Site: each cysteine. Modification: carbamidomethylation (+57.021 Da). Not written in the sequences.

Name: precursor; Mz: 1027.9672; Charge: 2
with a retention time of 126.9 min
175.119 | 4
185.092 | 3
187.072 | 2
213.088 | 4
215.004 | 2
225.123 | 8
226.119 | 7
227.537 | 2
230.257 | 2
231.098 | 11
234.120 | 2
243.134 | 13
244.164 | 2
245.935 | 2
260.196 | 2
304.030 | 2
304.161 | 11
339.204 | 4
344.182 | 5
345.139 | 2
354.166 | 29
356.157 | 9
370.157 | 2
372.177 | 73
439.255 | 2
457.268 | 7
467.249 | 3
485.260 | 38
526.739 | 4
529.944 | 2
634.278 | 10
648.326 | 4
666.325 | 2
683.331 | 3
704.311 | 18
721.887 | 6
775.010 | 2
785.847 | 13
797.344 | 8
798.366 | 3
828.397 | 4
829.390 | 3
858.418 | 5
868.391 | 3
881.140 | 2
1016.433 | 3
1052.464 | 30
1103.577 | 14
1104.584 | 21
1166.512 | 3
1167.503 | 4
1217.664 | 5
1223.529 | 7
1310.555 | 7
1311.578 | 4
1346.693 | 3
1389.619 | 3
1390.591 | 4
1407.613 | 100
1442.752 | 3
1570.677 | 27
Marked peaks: 175.119 (y_1); 304.161 (y_2); 634.278 (y_5); 797.344 (y_6); 1052.464 (y_9); 526.739 (y_9 2+); 1166.512 (y_10); 1223.529 (y_11); 1310.555 (y_12); 1407.613 (y_13); 704.311 (y_13 2+); 1570.677 (y_14); 785.847 (y_14 2+); 243.134 (b_2); 372.177 (b_3); 485.260 (b_4); 648.326 (b_5); 1390.591 (y_13-NH3); 225.123 (b_2-H2O); 354.166 (b_3-H2O); 467.249 (b_4-H2O); 344.182 (a_3); 457.268 (a_4); 185.092 (internal PS); 213.088 (internal TE-H2O); 231.098 (internal TE); 356.157 (internal PSGN)
Matches:
1. (fo)-ITEIYPSGNPSAYSQDER, 90%
Chemical formula: C88H131N23O34
Calculated monoisotopic mass: 2053.9229 Da
Matched intensity: 78%
Backbone bonds with an ion: 12 of 17
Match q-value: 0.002
Source protein: Outer membrane protein c (oprC, O66812)
Location: 190-207

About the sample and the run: Organism of origin: Aquifex aeolicus. Sample conditions: strain: VF5; material: cells; medium: SME mineral medium with thiosulfate under H2/CO2; time: late exponential phase; extract: total protein extract (5% SDS), S-Trap digestion. The digestion used trypsin. Mass spectrometer Q Exactive, fragmentation HCD.